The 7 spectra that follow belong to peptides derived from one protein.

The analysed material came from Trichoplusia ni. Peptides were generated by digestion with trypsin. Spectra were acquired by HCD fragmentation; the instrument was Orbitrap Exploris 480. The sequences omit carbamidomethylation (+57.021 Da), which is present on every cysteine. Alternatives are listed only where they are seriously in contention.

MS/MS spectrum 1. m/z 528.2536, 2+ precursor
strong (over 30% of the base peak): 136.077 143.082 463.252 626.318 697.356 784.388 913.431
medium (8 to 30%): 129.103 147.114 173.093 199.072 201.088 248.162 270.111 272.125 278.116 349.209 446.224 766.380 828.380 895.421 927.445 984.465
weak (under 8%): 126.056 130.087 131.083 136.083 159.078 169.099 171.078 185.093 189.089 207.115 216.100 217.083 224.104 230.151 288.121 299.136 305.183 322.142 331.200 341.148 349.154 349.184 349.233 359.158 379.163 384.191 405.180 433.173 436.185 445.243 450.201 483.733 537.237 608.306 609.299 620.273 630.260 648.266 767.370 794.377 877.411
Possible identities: {"AAESAYNTTK": 0.99}
Marked peaks: 143.082 b2, 784.388 y7, 626.318 y5, 913.431 y8, 463.252 y4, 697.356 y6, 136.077 imm Y, 349.209 y3, 895.421 y8-H2O, 201.088 internal AE, 173.093 internal AE-CO, 129.103 y1-H2O, 147.114 y1, 248.162 y2, 272.125 b3, 199.072 internal ES-H2O, 446.224 y4-NH3, 766.380 y7-H2O, 984.465 y9, 278.116 internal YN, 270.111 internal AES-H2O, 217.083 internal ES, 216.100 internal NT, 341.148 b4-H2O, 130.087 y1-NH3, 288.121 internal AES, 189.089 internal ES-CO, 331.200 y3-H2O, 159.078 internal SA, 608.306 y5-H2O, 436.185 internal SAYN, 379.163 internal YNT, 349.184 y6(2+), 131.083 internal SA-CO, 483.733 y9-H2O(2+), 349.154 internal AYN, 322.142 internal SAY, 445.243 y4-H2O, 359.158 b4, 450.201 internal AYNT, 230.151 y2-H2O

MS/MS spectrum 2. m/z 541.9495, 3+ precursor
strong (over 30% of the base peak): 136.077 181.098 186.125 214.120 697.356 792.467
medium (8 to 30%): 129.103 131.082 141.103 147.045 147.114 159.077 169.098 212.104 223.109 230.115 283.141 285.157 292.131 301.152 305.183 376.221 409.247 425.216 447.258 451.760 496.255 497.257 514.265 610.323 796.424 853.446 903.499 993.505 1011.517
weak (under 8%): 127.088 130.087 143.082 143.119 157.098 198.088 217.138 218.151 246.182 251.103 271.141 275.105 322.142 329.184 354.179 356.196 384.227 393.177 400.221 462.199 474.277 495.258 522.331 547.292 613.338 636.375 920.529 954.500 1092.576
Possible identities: {"NVAASAVGTGVSYAASAK": 0.99}
Marked peaks: 186.125 a2, 136.077 imm Y, 697.356 y7, 214.120 b2, 129.103 y1-H2O, 853.446 y9, 447.258 y5, 993.505 y11-H2O, 610.323 y6, 1011.517 y11, 305.183 y3, 147.114 y1, 376.221 y4, 285.157 b3, 212.104 internal AAS-H2O, 796.424 y8, 301.152 internal AASA, 230.115 internal AAS, 514.265 b6, 497.257 y11-H2O(2+), 223.109 internal SY-CO, 159.077 internal AS, 496.255 b6-H2O, 131.082 internal AS-CO, 425.216 b5-H2O, 130.087 y1-NH3, 322.142 internal SYA, 1092.576 y12-H2O, 143.082 internal AA, 356.196 b4, 218.151 y2, 954.500 y10, 329.184 internal VAAS, 613.338 b7, 251.103 internal SY, 393.177 internal SYAA, 157.098 internal VG

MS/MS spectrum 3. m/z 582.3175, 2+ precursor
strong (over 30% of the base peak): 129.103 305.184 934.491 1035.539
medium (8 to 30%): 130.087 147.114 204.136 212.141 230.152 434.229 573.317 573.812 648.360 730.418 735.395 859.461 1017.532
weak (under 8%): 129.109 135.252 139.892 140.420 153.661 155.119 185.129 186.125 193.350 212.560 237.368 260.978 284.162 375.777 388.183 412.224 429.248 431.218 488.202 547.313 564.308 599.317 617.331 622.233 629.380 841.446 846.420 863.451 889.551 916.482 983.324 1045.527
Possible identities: {"KTAQSTLETGK": 0.99}
Marked peaks: 129.103 y1-H2O, 934.491 y9, 1035.539 y10, 305.184 y3, 735.395 y7, 573.812 precursor-NH3(2+), 204.136 y2, 147.114 y1, 1017.532 b10, 648.360 y6, 434.229 y4, 859.461 b8, 573.317 precursor-H2O(2+), 212.141 b2-H2O, 730.418 b7, 130.087 y1-NH3, 230.152 b2, 186.125 y2-H2O, 863.451 y8, 846.420 y8-NH3, 547.313 y5, 916.482 y9-H2O, 388.183 internal TAQS, 284.162 b3-NH3, 412.224 b4-NH3, 617.331 b6, 429.248 b4, 599.317 b6-H2O, 841.446 b8-H2O, 431.218 internal STLE

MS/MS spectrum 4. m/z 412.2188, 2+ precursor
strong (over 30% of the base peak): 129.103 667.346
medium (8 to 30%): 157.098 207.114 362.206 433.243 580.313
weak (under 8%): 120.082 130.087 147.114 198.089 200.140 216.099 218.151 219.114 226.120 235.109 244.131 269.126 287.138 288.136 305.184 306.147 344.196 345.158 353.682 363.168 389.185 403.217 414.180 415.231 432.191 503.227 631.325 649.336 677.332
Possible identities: {"GVSFAGSAK": 0.99}
Marked peaks: 129.103 a2, 667.346 y7, 433.243 y5, 157.098 b2, 207.114 internal SF-CO, 362.206 y4, 580.313 y6, 235.109 internal SF, 305.184 y3, 218.151 y2, 147.114 y1, 120.082 imm F, 649.336 y7-H2O, 130.087 y1-NH3, 244.131 b3, 306.147 internal SFA, 198.089 internal AGS-H2O, 344.196 y4-H2O, 363.168 internal SFAG, 216.099 internal AGS, 226.120 b3-H2O, 200.140 y2-H2O, 677.332 b8, 415.231 y5-H2O, 287.138 internal AGSA, 403.217 precursor-H2O(2+), 219.114 internal FA, 288.136 internal SFA-H2O

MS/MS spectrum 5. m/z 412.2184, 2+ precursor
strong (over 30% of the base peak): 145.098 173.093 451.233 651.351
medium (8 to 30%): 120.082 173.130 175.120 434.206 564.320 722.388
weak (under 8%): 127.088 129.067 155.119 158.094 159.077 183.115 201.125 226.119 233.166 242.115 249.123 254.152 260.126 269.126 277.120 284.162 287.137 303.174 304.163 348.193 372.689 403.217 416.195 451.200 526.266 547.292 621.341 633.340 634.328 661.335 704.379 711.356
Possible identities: {"TASLFER": 0.99}
Marked peaks: 651.351 y5, 145.098 a2, 173.093 b2, 451.233 y3, 175.120 y1, 722.388 y6, 564.320 y4, 173.130 internal SL-CO, 120.082 imm F, 434.206 y3-NH3, 304.163 y2, 260.126 b3, 201.125 internal SL, 277.120 internal FE, 242.115 b3-H2O, 287.137 y2-NH3, 704.379 y6-H2O, 633.340 y5-H2O, 634.328 y5-NH3, 158.094 y1-NH3, 348.193 internal SLF, 159.077 internal AS, 249.123 internal FE-CO, 547.292 y4-NH3, 183.115 internal SL-H2O, 403.217 precursor-H2O(2+)

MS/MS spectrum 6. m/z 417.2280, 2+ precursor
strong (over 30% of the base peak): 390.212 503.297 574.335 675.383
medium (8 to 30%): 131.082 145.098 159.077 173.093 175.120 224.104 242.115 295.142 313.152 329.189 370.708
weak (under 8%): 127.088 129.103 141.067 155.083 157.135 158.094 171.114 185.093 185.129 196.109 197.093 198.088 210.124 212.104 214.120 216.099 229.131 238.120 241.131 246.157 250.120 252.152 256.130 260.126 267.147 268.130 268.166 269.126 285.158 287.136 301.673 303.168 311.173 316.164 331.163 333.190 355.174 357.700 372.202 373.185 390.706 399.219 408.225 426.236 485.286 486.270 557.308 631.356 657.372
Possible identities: {"GTTAIGSAR": 0.99}
Marked peaks: 390.212 y4, 503.297 y5, 574.335 y6, 675.383 y7, 242.115 b3-H2O, 313.152 b4-H2O, 175.120 y1, 145.098 internal TA-CO, 131.082 a2, 159.077 b2, 173.093 internal TA, 329.189 y7-H2O(2+), 141.067 b2-H2O, 333.190 y3, 373.185 y4-NH3, 331.163 b4, 155.083 internal TA-H2O, 252.152 y5(2+), 198.088 internal GSA-H2O, 229.131 y2-NH3, 260.126 b3, 158.094 y1-NH3, 157.135 internal AI-CO, 486.270 y5-NH3, 408.225 precursor-H2O(2+), 303.168 a4, 246.157 y2, 372.202 y4-H2O, 316.164 y3-NH3, 657.372 y7-H2O, 485.286 y5-H2O, 185.129 internal AI, 557.308 y6-NH3, 171.114 internal IG, 216.099 internal GSA, 426.236 b5-H2O

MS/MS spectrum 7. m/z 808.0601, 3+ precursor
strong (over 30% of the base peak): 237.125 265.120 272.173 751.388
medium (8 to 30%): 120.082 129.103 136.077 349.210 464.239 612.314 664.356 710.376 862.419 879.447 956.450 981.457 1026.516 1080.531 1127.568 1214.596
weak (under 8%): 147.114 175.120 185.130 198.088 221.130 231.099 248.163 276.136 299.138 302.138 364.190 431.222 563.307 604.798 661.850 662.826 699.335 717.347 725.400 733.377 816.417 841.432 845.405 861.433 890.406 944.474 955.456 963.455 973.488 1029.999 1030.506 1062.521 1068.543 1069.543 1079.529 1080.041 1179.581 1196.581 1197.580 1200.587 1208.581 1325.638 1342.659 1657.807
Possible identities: {"TYVDSAKDTVQSTFQSTVDTTK": 0.99}
Marked peaks: 237.125 a2, 265.120 b2, 751.388 y7, 120.082 imm F, 1026.516 y9, 862.419 y8-NH3, 879.447 y8, 1080.531 b10, 1214.596 y11, 129.103 y1-H2O, 464.239 y4, 664.356 y6, 136.077 imm Y, 1127.568 y10, 349.210 y3, 981.457 b9, 861.433 y8-H2O, 1342.659 y12, 276.136 internal FQ, 248.163 y2, 1062.521 b10-H2O, 364.190 b3, 302.138 internal VDS, 963.455 b9-H2O, 147.114 y1, 1030.506 y19(2+) iso1, 563.307 y5, 1325.638 y12-NH3, 1079.529 y20(2+), 1197.580 y11-NH3, 431.222 y8-H2O(2+), 662.826 y12-H2O(2+), 1657.807 y15, 1208.581 b11, 1029.999 y19(2+), 1196.581 y11-H2O, 604.798 b11(2+), 733.377 y7-H2O

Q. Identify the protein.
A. Perilipin-4-like isoform X1 (LOC113502218, A0A7E5WFK9).

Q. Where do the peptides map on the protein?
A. TASLFER (16-22), AAESAYNTTK (124-133), KTAQSTLETGK (244-254), TYVDSAKDTVQSTFQSTVDTTK (255-276), GTTAIGSAR (546-554), NVAASAVGTGVSYAASAK (822-839), GVSFAGSAK (864-872).

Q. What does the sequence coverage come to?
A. 86/1115 residues (8%).